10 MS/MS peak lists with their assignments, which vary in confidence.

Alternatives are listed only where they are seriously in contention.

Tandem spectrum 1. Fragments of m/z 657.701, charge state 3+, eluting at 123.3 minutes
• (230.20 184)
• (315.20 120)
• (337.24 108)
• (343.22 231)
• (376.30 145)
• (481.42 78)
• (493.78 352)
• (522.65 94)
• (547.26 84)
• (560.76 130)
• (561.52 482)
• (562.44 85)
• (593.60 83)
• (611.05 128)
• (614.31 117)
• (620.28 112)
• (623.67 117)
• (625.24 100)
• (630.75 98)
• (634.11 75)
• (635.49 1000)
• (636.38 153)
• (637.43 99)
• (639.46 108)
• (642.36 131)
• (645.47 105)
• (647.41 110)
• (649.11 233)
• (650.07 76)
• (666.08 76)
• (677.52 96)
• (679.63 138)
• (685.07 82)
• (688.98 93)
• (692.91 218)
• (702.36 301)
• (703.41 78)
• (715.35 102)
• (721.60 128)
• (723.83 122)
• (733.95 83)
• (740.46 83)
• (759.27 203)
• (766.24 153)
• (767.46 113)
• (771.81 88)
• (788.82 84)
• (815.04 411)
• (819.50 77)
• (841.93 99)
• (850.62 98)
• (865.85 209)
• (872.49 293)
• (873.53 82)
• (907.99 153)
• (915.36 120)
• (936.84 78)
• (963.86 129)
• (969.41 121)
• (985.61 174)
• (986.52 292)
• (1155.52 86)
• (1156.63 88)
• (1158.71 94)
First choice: (tmt)-LPFN(deam)GIIPSESASRPR
Confidence: 0.99
Monoisotopic mass: 1970.0788 Da | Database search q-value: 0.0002 | Protein: Protein lin-54 homolog (LIN54, Q6MZP7)
Peak assignments: 315.20 (a1), 337.24 (y6²⁺), 343.22 (b1), 493.78 (y9²⁺), 635.49 (y12²⁺), 692.91 (y13²⁺), 702.36 (b4), 703.41 (b4 iso1), 815.04 (y15²⁺), 850.62 (b14²⁺), 872.49 (b6), 873.53 (b6 iso1), 969.41 (y9-NH3), 985.61 (b7), 986.52 (y9)

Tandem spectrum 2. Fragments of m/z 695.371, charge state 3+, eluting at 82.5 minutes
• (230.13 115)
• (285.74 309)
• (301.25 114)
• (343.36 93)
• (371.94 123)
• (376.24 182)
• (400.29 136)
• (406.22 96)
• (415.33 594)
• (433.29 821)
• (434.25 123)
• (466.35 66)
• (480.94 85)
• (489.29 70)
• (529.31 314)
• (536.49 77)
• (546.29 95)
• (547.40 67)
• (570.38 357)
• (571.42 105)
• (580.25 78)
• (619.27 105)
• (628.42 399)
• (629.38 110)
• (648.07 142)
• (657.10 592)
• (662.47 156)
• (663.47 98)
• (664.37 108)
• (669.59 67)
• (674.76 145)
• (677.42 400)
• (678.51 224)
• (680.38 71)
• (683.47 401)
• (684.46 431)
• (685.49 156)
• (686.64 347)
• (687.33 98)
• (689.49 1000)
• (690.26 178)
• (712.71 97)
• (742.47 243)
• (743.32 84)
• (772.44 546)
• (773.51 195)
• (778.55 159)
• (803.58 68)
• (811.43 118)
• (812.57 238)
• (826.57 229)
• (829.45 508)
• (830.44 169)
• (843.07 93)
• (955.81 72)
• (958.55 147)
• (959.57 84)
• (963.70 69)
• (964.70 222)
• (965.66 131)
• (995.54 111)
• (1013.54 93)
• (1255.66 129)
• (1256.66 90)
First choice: (tmt)-AVEVQGP(ox)SLESGDHGK(tmt)
Confidence: 0.40
Peak assignments: 285.74 (y3²⁺), 301.25 (b1), 343.36 (y4²⁺), 371.94 (y5²⁺), 376.24 (y1), 400.29 (b2), 415.33 (y2-H2O or y6²⁺), 433.29 (y2), 434.25 (y2 iso1), 529.31 (b3), 536.49 (y8²⁺), 570.38 (y3), 571.42 (y3 iso1), 580.25 (y9²⁺), 628.42 (b4 or b10²⁺), 689.49 (precursor-H2O³⁺), 742.47 (y5), 743.32 (y5 iso1), 778.55 (y13²⁺), 811.43 (y6-H2O), 826.57 (b14²⁺), 829.45 (y6), 830.44 (y6 iso1), 843.07 (y14²⁺), 958.55 (y7), 959.57 (y7 iso1), 995.54 (b8-H2O), 1013.54 (b8), 1255.66 (b10), 1256.66 (b10 iso1)

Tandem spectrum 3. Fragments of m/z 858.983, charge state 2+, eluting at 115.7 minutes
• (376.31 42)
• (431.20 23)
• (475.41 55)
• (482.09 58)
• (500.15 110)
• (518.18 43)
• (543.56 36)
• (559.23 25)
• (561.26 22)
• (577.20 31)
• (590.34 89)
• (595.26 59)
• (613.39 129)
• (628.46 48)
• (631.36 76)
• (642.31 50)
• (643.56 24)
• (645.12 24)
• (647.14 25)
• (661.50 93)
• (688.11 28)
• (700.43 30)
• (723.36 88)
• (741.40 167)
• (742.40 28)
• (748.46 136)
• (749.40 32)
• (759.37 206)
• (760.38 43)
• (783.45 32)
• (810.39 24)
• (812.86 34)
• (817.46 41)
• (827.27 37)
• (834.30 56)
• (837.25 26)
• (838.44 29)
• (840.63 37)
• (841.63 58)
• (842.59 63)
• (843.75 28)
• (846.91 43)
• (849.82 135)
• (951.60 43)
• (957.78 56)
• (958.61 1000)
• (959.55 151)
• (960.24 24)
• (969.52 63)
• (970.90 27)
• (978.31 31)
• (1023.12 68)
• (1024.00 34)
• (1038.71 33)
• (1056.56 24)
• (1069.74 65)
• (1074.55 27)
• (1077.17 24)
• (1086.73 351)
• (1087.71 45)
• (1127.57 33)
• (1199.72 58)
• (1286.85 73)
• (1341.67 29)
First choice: TTDLSIQPLSADVK(tmt)
Confidence: 0.99
Monoisotopic mass: 1715.9508 Da | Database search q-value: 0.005 | Protein: Protein AHNAK2 (AHNAK2, Q8IVF2)
Peak assignments: 376.31 (y1), 431.20 (b4), 475.41 (y2), 500.15 (b5-H2O), 518.18 (b5), 590.34 (y3), 613.39 (b6-H2O), 631.36 (b6), 661.50 (y4), 700.43 (y11²⁺), 741.40 (b7-H2O), 748.46 (y5), 749.40 (y5 iso1), 759.37 (b7), 760.38 (b7 iso1), 838.44 (b8-H2O), 849.82 (precursor-H2O²⁺), 951.60 (b9-H2O), 958.61 (y7), 959.55 (y7 iso1), 969.52 (b9), 1056.56 (b10), 1069.74 (y8-NH3), 1086.73 (y8), 1087.71 (y8 iso1), 1127.57 (b11), 1199.72 (y9), 1286.85 (y10), 1341.67 (b13)

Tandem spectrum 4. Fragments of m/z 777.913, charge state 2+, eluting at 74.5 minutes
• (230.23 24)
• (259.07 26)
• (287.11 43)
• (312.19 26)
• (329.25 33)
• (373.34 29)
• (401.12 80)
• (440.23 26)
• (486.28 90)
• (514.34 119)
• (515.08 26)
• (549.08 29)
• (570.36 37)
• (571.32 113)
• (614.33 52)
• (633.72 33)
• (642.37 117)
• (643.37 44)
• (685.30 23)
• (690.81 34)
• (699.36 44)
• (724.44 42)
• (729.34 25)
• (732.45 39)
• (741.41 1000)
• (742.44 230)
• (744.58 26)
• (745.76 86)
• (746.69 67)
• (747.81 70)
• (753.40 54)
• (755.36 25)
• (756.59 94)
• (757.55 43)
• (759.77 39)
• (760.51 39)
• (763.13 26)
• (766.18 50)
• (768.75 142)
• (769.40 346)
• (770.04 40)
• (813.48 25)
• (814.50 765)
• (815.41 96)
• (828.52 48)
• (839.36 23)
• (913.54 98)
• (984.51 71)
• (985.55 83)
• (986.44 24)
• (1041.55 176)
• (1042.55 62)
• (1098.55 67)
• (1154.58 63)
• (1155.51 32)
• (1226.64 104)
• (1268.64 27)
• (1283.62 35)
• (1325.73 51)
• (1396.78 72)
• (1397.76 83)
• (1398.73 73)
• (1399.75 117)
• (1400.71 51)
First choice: (tmt)-GNLGAGN(deam)GNLQGPR
Confidence: 0.85
Lower-ranked matches: (tmt)-GNLGAGNGN(deam)LQGPR, 0.15
Monoisotopic mass: 1553.8113 Da | Protein: Matrin-3 (MATR3, P43243)
Peak assignments, assuming the first: 287.11 (b1), 312.19 (y3-NH3), 329.25 (y3), 373.34 (a2), 401.12 (b2), 440.23 (y4-NH3), 486.28 (a3), 514.34 (b3), 570.36 (y5), 571.32 (b4), 614.33 (a5), 642.37 (b5), 643.37 (b5 iso1), 699.36 (b6), 724.44 (y7-NH3), 741.41 (y7), 742.44 (y7 iso1), 769.40 (precursor-H2O²⁺), 814.50 (b7), 815.41 (b7 iso1), 839.36 (y8-NH3), 913.54 (y9), 984.51 (y10), 985.55 (b9), 986.44 (b9 iso1), 1041.55 (y11), 1042.55 (y11 iso1), 1098.55 (b10), 1154.58 (y12), 1155.51 (y12 iso1), 1226.64 (b11), 1268.64 (y13), 1283.62 (b12)

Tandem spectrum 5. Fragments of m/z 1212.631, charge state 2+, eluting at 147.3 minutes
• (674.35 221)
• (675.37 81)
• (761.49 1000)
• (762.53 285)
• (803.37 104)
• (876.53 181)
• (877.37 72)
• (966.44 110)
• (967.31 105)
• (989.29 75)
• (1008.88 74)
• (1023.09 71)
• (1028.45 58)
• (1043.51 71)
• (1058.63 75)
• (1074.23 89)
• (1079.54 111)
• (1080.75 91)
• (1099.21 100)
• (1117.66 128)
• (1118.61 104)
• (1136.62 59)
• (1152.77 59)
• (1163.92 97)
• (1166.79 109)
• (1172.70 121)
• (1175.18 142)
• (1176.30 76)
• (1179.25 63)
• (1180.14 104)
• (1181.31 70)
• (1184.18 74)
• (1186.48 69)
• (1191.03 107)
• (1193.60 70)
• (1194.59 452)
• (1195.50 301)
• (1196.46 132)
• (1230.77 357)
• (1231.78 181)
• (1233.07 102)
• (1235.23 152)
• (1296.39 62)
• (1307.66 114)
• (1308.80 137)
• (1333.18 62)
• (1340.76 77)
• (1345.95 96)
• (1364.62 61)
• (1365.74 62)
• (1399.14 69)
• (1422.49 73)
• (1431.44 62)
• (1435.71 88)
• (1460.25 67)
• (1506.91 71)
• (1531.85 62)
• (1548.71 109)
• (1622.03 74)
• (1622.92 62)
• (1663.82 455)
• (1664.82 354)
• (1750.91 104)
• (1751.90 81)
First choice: (tmt)-EEADEYIDIGALN(deam)GIFVLGR
Confidence: 0.98
Monoisotopic mass: 2423.2423 Da | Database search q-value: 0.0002 | Protein: ATP-citrate synthase (ACLY, P53396)
Peak assignments: 674.35 (b4), 675.37 (b4 iso1), 761.49 (y7), 762.53 (y7 iso1), 803.37 (b5), 876.53 (y8), 877.37 (y8 iso1), 966.44 (b6), 1079.54 (b7), 1117.66 (y11), 1118.61 (y11 iso1), 1194.59 (b8), 1195.50 (b8 iso1), 1230.77 (y12), 1231.78 (y12 iso1), 1307.66 (b9), 1345.95 (y13), 1364.62 (b10), 1365.74 (b10 iso1), 1435.71 (b11), 1548.71 (b12), 1622.03 (y15), 1622.92 (y15 iso1), 1663.82 (b13), 1664.82 (b13 iso1), 1750.91 (y16), 1751.90 (y16 iso1)

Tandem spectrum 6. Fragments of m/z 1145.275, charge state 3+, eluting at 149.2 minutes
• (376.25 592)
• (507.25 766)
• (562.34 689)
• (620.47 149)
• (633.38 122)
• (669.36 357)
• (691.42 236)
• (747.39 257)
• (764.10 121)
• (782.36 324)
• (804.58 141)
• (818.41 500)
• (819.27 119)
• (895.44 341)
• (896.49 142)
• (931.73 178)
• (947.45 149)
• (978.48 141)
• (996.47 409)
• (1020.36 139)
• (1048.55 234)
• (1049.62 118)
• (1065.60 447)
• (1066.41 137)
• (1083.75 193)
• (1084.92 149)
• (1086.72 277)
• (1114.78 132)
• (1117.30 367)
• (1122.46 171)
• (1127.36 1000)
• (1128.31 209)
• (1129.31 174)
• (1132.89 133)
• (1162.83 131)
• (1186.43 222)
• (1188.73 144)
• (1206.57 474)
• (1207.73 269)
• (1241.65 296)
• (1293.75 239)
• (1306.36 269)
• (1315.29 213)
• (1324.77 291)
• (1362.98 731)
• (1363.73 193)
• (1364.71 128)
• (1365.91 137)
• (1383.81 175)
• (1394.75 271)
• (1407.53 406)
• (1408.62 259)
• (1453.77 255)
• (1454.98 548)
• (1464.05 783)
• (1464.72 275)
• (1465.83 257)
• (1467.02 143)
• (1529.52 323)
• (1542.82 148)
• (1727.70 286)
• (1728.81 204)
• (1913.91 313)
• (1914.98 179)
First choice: (tmt)-FFDSQGQVLLTDTNTQFVEQTIAIMK(tmt) isolated at M+1
Confidence: 0.90
Monoisotopic mass: 3431.8052 Da | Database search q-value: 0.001 | Protein: Neurofibromin (NF1, P21359)
Peak assignments: 376.25 (y1), 507.25 (y2), 620.47 (y3), 691.42 (y4), 804.58 (y5), 1086.72 (b17²⁺), 1127.36 (b18-H2O²⁺), 1162.83 (y8), 1188.73 (y19-H2O²⁺), 1306.36 (b21-H2O²⁺), 1315.29 (b21²⁺), 1362.98 (b22-H2O²⁺), 1407.53 (b23²⁺), 1454.98 (b24-H2O²⁺ or y24²⁺), 1464.05 (b24²⁺), 1529.52 (b25²⁺)

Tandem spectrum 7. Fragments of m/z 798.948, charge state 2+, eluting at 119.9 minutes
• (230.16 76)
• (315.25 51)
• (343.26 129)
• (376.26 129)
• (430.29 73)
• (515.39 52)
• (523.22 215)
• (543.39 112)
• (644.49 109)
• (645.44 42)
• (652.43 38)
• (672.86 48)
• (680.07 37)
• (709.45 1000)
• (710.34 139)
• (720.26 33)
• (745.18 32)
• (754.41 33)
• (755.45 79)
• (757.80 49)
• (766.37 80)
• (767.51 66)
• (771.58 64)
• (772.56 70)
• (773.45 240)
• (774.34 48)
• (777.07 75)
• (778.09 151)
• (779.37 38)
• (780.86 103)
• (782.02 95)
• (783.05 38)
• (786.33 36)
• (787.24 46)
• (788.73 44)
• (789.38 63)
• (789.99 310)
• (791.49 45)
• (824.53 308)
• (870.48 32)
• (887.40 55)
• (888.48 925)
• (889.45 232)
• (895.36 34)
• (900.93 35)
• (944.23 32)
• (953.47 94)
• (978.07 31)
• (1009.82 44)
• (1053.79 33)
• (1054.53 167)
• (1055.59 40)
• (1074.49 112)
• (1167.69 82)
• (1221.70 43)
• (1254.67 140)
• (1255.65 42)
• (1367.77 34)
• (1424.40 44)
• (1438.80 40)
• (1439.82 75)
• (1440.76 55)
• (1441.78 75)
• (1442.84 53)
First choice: (tmt)-LSITEN(deam)GEFK(tmt)
Confidence: 0.98
Monoisotopic mass: 1595.8812 Da | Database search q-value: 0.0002 | Protein: Ras GTPase-activating protein nGAP (RASAL2, Q9UJF2)
Peak assignments: 315.25 (a1), 343.26 (b1), 376.26 (y1), 430.29 (b2), 515.39 (a3), 523.22 (y2), 543.39 (b3), 644.49 (b4), 645.44 (b4 iso1), 652.43 (y3), 709.45 (y4), 710.34 (y4 iso1), 755.45 (b5-H2O), 773.45 (b5), 774.34 (b5 iso1), 789.99 (precursor-H2O²⁺), 824.53 (y5), 870.48 (b6-H2O), 888.48 (b6), 889.45 (b6 iso1), 953.47 (y6), 1054.53 (y7), 1055.59 (y7 iso1), 1074.49 (b8), 1167.69 (y8), 1221.70 (b9), 1254.67 (y9), 1255.65 (y9 iso1)

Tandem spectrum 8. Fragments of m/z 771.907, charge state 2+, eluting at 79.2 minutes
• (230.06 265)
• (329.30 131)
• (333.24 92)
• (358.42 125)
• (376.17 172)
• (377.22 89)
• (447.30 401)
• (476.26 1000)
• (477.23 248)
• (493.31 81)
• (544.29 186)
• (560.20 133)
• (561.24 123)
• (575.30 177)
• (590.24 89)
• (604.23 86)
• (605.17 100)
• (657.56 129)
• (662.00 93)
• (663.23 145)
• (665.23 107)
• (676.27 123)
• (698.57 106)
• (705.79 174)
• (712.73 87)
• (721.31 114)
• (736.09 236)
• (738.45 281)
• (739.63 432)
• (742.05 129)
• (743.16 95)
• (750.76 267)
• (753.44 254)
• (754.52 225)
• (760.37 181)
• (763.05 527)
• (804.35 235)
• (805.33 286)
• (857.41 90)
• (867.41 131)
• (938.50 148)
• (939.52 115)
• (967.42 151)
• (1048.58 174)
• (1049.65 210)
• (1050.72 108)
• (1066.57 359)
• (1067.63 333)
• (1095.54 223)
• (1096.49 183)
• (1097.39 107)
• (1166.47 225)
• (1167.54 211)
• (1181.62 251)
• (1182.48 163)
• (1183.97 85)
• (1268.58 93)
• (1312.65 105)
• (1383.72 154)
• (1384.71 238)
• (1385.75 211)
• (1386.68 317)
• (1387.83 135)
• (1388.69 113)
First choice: (tmt)-MDQAEYQAK(tmt) isolated at M+1
Confidence: 0.99
Monoisotopic mass: 1540.7961 Da | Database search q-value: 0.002 | Protein: ATP-dependent RNA helicase DHX58 (DHX58, Q96C10)
Peak assignments: 333.24 (a1), 376.17 (y1), 447.30 (y2), 476.26 (b2), 477.23 (b2 iso1), 575.30 (y3), 604.23 (b3), 738.45 (y4), 804.35 (b5), 867.41 (y5), 938.50 (y6), 967.42 (b6), 1048.58 (y7-H2O), 1066.57 (y7), 1095.54 (b7), 1096.49 (b7 iso1), 1166.47 (b8), 1181.62 (y8), 1182.48 (y8 iso1)

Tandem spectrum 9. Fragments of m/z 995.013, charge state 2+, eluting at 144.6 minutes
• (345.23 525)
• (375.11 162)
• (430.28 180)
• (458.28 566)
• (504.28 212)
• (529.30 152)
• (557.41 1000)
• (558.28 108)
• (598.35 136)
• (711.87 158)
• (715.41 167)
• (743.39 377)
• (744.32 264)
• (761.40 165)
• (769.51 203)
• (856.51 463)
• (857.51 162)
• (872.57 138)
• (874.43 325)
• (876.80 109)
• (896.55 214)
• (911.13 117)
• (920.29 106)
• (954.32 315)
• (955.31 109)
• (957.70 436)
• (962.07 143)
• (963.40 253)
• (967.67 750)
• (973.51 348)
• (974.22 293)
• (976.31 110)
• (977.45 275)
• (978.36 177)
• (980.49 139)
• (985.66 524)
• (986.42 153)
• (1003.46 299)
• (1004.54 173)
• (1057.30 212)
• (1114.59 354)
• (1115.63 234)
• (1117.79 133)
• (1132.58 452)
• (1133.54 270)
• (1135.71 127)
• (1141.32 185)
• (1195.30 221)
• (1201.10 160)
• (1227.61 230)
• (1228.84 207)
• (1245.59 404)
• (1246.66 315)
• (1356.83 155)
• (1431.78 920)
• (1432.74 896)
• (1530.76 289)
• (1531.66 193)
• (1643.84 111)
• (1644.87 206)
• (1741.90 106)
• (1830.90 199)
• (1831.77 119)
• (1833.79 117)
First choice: (tmt)-DLVWLEEIQEEAER isolated at M+1
Confidence: 0.99
Monoisotopic mass: 1987.0101 Da | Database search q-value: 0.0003 | Protein: Inner centromere protein (INCENP, Q9NQS7)
Peak assignments: 345.23 (b1), 375.11 (y3), 430.28 (a2), 458.28 (b2), 504.28 (y4), 529.30 (a3), 557.41 (b3), 558.28 (b3 iso1), 715.41 (a4), 743.39 (b4), 761.40 (y6), 856.51 (b5), 857.51 (b5 iso1), 874.43 (y7), 985.66 (precursor-H2O²⁺), 1003.46 (y8), 1004.54 (y8 iso1), 1114.59 (b7), 1115.63 (b7 iso1), 1132.58 (y9), 1133.54 (y9 iso1), 1227.61 (b8 or y10-H2O), 1245.59 (y10), 1246.66 (y10 iso1), 1431.78 (y11), 1432.74 (y11 iso1), 1530.76 (y12), 1531.66 (y12 iso1), 1643.84 (y13)

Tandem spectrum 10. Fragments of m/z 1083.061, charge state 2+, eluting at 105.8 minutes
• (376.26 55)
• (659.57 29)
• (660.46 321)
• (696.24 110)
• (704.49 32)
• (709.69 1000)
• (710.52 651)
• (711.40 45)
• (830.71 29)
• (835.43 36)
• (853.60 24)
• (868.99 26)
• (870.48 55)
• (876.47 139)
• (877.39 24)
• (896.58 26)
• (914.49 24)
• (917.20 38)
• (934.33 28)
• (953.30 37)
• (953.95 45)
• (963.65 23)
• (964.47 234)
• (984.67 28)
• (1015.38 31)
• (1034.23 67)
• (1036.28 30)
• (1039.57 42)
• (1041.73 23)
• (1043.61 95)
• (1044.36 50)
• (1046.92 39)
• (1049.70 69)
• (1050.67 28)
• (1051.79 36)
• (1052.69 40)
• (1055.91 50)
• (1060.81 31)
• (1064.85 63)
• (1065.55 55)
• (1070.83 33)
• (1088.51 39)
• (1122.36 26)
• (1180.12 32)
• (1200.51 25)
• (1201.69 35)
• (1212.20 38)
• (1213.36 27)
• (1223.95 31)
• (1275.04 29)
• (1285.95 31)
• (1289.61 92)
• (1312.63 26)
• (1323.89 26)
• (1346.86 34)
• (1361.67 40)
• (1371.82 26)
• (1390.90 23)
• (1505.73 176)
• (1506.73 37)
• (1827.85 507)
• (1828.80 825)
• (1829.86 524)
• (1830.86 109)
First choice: (tmt)-ASTNTMELPDTN(deam)GAGVK(tmt)
Confidence: 0.90
Monoisotopic mass: 2164.1087 Da | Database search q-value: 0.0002 | Protein: Leucine zipper protein 1 (LUZP1, Q86V48)
Peak assignments: 376.26 (y1), 660.46 (y5), 704.49 (b5), 835.43 (b6), 876.47 (y7), 877.39 (y7 iso1), 964.47 (b7), 1088.51 (y9), 1201.69 (y10), 1289.61 (b10), 1312.63 (y11-H2O), 1505.73 (b12), 1506.73 (b12 iso1)

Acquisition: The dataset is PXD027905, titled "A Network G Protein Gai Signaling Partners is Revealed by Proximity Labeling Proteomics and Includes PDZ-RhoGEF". Species: Homo sapiens. The protease here was trypsin. Note that the data were acquired on Orbitrap Fusion with CID fragmentation. Fragment masses are of low resolution, good to about 0.5 m/z.